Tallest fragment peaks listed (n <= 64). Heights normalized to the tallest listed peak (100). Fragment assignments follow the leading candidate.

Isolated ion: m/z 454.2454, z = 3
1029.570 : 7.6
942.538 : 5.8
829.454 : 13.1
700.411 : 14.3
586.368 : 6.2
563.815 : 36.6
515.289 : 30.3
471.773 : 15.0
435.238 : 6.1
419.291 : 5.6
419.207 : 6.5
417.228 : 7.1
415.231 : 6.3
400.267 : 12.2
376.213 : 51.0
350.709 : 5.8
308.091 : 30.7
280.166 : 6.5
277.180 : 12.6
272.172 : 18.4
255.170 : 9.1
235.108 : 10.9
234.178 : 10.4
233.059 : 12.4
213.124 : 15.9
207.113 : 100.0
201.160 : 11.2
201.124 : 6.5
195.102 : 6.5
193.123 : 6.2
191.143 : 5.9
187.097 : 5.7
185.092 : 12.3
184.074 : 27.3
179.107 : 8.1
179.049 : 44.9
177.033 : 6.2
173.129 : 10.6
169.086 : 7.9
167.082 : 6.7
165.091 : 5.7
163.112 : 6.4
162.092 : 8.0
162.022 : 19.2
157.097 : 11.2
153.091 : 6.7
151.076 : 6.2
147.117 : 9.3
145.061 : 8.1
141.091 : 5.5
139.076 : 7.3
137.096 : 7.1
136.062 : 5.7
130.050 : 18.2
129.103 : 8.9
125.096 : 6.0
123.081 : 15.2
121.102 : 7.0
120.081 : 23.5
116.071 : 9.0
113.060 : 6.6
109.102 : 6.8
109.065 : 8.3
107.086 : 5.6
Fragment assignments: y2 = 272.172, y3 = 400.267, y5 = 586.368, y6 = 700.411, y6++ = 350.709, y7 = 829.454, y7++ = 415.231, y8 = 942.538, y8++ = 471.773, y9 = 1029.570, y9++ = 515.289, y10++ = 563.815, y10+++ = 376.213, b2 = 235.108, a2 = 207.113, immonium F = 120.081
Rank 1: SFPSLENSVKPR
Probability correct: 99%
Modifications: none
Molecular formula: C60H97N17O19
Mass error: -0.2 ppm
Intensity explained: 42%
Backbone bonds with an ion: 8 of 11
Protein match: Very long chain fatty acid elongase 5 (Elovl5, Q8BHI7)
Residues: 283-294
Organism: Mus musculus
Measured neutral mass: 1359.714 Da

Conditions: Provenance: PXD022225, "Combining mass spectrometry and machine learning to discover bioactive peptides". Sample organism: Mus musculus. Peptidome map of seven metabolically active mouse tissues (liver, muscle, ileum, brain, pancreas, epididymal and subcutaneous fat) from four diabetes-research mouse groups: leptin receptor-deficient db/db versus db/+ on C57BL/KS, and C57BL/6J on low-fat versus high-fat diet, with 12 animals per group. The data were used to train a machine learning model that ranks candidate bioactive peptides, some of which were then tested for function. Which protease was used? None; the peptides were measured undigested. Fragmentation: HCD.